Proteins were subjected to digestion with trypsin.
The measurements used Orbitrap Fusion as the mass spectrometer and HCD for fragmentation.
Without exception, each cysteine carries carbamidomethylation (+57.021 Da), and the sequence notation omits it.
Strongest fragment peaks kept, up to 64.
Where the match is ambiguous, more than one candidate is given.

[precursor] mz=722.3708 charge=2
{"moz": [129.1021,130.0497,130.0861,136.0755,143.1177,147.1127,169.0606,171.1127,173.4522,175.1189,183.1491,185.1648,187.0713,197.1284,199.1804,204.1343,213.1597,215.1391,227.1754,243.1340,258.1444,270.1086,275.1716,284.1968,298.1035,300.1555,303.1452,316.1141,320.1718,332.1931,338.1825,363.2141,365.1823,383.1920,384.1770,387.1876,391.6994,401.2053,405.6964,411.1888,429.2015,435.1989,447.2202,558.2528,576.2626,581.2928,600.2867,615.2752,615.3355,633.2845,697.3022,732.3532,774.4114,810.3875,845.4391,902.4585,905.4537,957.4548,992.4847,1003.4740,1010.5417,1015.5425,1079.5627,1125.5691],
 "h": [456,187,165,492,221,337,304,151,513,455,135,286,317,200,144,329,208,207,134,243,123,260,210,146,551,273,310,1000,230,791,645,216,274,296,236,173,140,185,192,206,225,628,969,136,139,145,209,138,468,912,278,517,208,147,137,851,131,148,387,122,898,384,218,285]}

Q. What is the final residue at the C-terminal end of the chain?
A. It is lysine (K).

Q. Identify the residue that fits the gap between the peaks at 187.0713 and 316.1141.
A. The spacing comes out at 129.0428. That corresponds to glutamate (E), residue mass 129.0426.

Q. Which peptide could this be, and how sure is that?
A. EGEILGLVGEN[+0.9840]GAGK (99%)

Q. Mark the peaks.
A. 147.1127 = y1, 204.1343 = y2, 275.1716 = y3, 332.1931 = y4, 447.2202 = y5, 576.2626 = y6, 633.2845 = y7, 732.3532 = y8, 845.4391 = y9, 902.4585 = y10, 1015.5425 = y11, 187.0713 = b2, 316.1141 = b3, 429.2015 = b4, 129.1021 = y1-H2O, 130.0861 = y1-NH3, 258.1444 = y3-NH3, 558.2528 = y6-H2O, 615.2752 = y7-H2O, 169.0606 = b2-H2O, 298.1035 = b3-H2O, 411.1888 = b4-H2O, 581.2928 = b6-H2O, 401.2053 = a4, 143.1177 = internal LG-CO, 171.1127 = internal LG, 185.1648 = internal LV-CO, 199.1804 = internal IL-CO, 213.1597 = internal LV, 215.1391 = internal EI-CO, 227.1754 = internal IL, 243.1340 = internal EI, 284.1968 = internal ILG, 300.1555 = internal GEI